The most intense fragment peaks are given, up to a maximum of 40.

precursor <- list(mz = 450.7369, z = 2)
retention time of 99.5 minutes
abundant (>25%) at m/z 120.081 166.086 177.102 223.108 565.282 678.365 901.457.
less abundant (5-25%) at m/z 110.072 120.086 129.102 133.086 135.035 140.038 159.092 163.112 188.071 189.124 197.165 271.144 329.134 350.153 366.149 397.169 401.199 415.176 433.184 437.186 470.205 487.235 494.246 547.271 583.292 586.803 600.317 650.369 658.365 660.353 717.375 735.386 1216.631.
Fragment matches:
ion	m/z
y1 +F	166.09
y2 +G	223.11
b4	494.25
b5 +A	565.28
b6 +I	678.37
b7 +G	735.39
b5-H2O	547.27
b6-H2O	660.35
b7-H2O	717.38
a6	650.37
int. MFA	350.15
int. SMF	366.15
int. SMFA	437.19
F immonium	120.08
Best match: KSMFAIGF
How sure: near certain, 99%
Formula: C43H65N9O10S
Calculated mass: 899.4575 Da
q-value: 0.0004
Protein match: Calcium load-activated calcium channel (TMCO1, Q9UM00)
Position in protein: 140-147
Species: Homo sapiens
Order taken from the database: K1-F4

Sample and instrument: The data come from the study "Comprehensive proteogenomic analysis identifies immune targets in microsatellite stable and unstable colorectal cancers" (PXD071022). Taxon: Homo sapiens. Experimental condition: material: primary tumor tissue (colon); clinical group: colorectal adenocarcinoma; extract: HLA class I peptides (W6/32 immunoprecipitation). Which protease was used? None; the peptides were measured undigested. The instrument used was Orbitrap Ascend.